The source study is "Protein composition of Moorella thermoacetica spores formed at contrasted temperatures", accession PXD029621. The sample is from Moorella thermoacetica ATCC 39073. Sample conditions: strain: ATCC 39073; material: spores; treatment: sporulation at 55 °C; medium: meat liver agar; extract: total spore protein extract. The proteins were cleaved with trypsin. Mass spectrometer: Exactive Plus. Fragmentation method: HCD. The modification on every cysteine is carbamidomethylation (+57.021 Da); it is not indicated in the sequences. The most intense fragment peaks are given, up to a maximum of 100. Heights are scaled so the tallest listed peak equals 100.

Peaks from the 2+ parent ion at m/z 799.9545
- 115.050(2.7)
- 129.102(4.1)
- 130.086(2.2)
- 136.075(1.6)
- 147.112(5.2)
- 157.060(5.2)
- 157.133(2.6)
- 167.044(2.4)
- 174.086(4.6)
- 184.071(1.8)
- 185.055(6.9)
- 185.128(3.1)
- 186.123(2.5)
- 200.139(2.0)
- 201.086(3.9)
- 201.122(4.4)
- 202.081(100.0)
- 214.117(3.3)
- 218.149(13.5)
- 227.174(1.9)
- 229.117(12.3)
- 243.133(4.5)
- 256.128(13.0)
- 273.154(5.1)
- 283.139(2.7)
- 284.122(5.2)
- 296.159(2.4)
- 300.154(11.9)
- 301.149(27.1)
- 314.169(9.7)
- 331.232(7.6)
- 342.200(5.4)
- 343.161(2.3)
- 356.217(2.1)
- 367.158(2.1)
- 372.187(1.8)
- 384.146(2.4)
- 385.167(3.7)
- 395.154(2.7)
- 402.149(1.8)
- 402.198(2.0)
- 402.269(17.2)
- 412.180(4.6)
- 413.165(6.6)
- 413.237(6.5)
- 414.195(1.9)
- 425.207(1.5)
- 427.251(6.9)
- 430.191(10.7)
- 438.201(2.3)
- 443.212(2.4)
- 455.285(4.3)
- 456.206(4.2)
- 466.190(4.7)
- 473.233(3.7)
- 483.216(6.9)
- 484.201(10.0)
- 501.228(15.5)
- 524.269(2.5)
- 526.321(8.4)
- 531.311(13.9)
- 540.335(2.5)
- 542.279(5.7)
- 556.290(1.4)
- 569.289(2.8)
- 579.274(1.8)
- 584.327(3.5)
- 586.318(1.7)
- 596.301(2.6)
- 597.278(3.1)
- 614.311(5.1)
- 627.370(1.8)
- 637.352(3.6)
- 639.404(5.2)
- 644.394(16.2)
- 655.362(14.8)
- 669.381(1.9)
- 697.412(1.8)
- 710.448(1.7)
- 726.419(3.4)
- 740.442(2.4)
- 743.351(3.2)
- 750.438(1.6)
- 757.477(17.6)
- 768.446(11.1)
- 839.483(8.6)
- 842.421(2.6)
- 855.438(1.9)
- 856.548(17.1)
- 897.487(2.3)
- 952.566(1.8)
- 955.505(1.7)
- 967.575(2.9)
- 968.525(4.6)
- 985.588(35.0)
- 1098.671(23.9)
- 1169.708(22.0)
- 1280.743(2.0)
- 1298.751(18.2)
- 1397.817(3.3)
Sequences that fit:
- SNVEAIEVLLEAIAK	near certain
Modifications: none; Formula: C71H123N17O24; Precursor error: +1.1 ppm; Share of listed intensity explained: 79%; Cleavages seen: 13 of 14; Measured neutral mass: 1597.894 Da; Order not shown by the fragments: S1-N2
Labelled peaks:
- y1-H2O+, 129.102
- y1-NH3+, 130.086
- y1+, 147.112
- int. AI-CO, 157.133
- a2+, 174.086
- b2-H2O+, 184.071
- b2-NH3+, 185.055
- int. AI, 185.128
- int. NV-CO, 186.123
- y2-H2O+, 200.139
- int. EA, 201.086
- y2-NH3+, 201.122
- b2+, 202.081
- int. NV, 214.117
- y2+, 218.149
- int. LL, 227.174
- int. VE, 229.117
- int. IE, 243.133
- a3+, 273.154
- b3-H2O+, 283.139
- b3-NH3+, 284.122
- int. EAI-H2O, 296.159
- int. VEA, 300.154
- b3+, 301.149
- int. EAI, 314.169
- y3+, 331.232
- int. IEV, 342.200
- int. NVE, 343.161
- int. LLE, 356.217
- a4+, 402.198
- y4+, 402.269
- b4-H2O+, 412.180
- b4-NH3+, 413.165
- int. VEAI, 413.237
- int. NVEA, 414.195
- int. LLEA, 427.251
- b4+, 430.191
- int. EAIE, 443.212
- int. IEVL, 455.285
- a5+, 473.233
- b5-H2O+, 483.216
- b5-NH3+, 484.201
- b5+, 501.228
- y5+, 531.311
- a6+, 586.318
- b6-H2O+, 596.301
- b6+, 614.311
- y6-NH3+, 627.370
- y6+, 644.394
- b7+, 743.351
- y7+, 757.477
- b8+, 842.421
- y8+, 856.548
- b9+, 955.505
- y9-H2O+, 967.575
- y9+, 985.588
- y10+, 1098.671
- y11+, 1169.708
- y12-H2O+, 1280.743
- y12+, 1298.751
- y13+, 1397.817